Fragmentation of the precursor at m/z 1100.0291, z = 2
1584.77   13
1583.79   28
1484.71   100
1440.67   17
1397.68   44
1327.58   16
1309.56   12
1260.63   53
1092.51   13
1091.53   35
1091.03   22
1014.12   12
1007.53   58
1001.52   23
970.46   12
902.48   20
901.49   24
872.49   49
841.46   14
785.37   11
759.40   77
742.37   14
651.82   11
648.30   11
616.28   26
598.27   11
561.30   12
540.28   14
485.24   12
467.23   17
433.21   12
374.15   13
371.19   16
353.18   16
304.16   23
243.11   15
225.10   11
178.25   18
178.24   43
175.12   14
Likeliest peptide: EIQNMVSHC(+57.02)VELPTKEER
Certainty: 99%
Chemical formula: C91H151N27O32S2
Theoretical neutral mass: 2198.0460 Da
Precursor error: -1.1 ppm
Bond coverage: 13 of 17
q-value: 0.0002
Precursor neutral mass: 2198.044 Da
Fragment matches: 1484.71 (y12); 759.40 (y6); 1260.63 (y10); 872.49 (y7); 1397.68 (y11); 1091.53 (p-NH3^2); 1583.79 (y13); 616.28 (b5); 304.16 (y2); 1001.52 (y8); 1091.03 (p-H2O^2); 1440.67 (b12); 467.23 (b4-H2O); 353.18 (b3-H2O); 371.19 (b3); 1327.58 (b11); 243.11 (int. QN); 742.37 (y6-NH3); 175.12 (y1); 374.15 (int. QNM); 561.30 (y4); 433.21 (y3); 1309.56 (b11-H2O); 485.24 (b4); 970.46 (y16-NH3^2); 225.10 (int. SH); 598.27 (b5-H2O)

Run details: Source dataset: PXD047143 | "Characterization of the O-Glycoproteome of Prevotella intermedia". Sample source (organism): Prevotella intermedia ATCC 25611 = DSM 20706. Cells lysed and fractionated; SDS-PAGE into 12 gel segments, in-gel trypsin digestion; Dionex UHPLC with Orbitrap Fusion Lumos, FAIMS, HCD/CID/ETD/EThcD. Experimental condition: strain: ATCC 25611. For digestion, trypsin was used. MS instrument: Orbitrap Fusion Lumos | fragmentation: HCD.